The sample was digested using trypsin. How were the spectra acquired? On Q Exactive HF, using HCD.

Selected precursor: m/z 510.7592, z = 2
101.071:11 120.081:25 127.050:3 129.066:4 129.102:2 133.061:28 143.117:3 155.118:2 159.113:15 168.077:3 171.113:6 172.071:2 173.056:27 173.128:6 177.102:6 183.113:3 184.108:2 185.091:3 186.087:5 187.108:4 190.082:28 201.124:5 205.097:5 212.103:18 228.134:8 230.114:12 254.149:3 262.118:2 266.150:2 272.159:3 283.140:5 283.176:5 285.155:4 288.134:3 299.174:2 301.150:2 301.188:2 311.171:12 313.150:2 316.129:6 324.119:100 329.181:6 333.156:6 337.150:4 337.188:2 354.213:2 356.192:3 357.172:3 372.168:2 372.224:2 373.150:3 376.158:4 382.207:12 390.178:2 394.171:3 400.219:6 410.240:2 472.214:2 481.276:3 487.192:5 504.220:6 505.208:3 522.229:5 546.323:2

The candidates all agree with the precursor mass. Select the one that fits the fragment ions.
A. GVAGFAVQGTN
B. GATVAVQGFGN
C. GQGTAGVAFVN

Answer B: GATVAVQGFGN. The number of matched b and y ions is 3 for A, 9 for B and 3 for C.

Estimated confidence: 99%
Labelled peaks: 133.061 (y1), 190.082 (y2), 173.056 (y2-NH3), 120.081 (F immonium), 212.103 (b3-H2O), 230.114 (b3), 311.171 (b4-H2O), 382.207 (b5-H2O), 101.071 (a2), 228.134 (internal-VQ), 177.102 (internal-GF-CO), 329.181 (b4), 333.156 (internal-QGF), 173.128 (internal-TV-CO), 171.113 (internal-VA), 400.219 (b5), 186.087 (internal-QG), 522.229 (y5), 201.124 (internal-TV), 205.097 (internal-GF), 129.066 (b2), 337.150 (y3), 285.155 (internal-VQG), 376.158 (y4-H2O), 505.208 (y5-NH3), 394.171 (y4), 143.117 (internal-VA-CO), 272.159 (internal-ATV), 481.276 (b6-H2O), 254.149 (internal-ATV-H2O), 356.192 (internal-AVQG), 183.113 (internal-TV-H2O), 299.174 (internal-AVQ), 372.224 (a5), 172.071 (y2-H2O), 301.188 (a4), 390.178 (internal-QGFG), 262.118 (internal-GFG)